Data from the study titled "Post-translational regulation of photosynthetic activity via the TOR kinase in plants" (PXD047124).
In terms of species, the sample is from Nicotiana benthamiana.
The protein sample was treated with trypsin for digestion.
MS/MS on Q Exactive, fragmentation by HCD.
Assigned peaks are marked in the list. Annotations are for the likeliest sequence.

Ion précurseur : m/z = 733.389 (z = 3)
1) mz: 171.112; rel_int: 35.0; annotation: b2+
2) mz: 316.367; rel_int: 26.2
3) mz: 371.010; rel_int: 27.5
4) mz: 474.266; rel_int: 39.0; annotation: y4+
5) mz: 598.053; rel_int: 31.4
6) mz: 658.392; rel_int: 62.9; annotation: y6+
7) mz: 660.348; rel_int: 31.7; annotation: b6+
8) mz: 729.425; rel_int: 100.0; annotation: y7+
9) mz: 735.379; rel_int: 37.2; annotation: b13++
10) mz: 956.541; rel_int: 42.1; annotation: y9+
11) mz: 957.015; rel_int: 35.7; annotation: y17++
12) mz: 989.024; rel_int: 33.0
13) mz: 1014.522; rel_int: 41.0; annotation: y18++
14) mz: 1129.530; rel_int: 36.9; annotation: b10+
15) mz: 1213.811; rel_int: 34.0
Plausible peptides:
#1 AVDFARPQDEINLAALAIDR - good, 90%
Modified residues: none; Cleavages seen: 8 of 19